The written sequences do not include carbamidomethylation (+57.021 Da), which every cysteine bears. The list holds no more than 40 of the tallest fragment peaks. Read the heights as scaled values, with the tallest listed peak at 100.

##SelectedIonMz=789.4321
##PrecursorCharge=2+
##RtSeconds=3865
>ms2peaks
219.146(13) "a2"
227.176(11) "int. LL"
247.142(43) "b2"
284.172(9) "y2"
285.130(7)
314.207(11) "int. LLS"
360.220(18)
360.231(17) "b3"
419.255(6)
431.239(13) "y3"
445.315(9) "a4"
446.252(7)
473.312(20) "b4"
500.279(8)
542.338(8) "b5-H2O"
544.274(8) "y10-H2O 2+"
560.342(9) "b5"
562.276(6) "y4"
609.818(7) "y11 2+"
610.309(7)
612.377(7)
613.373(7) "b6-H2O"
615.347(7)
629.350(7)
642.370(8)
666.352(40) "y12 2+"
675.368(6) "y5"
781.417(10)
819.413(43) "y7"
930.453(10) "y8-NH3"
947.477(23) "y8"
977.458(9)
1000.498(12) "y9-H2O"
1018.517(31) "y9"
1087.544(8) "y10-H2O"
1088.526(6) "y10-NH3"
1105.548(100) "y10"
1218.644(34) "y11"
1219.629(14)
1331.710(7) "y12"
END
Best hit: FVLLSAQGSLMFHK (confident, 99%)
Formula: C74H116N18O18S | Monoisotopic mass: 1576.8436 Da | Bonds covered: 10 of 13 | Residues the ladder does not order: F1-V2, G8-S9, H13-K14

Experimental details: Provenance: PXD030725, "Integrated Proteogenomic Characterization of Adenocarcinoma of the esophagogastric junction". Species: Homo sapiens. Recorded for this sample: material: esophagogastric junction tissue. Protein digestion was performed with trypsin. Tandem mass spectra were obtained on autoflex.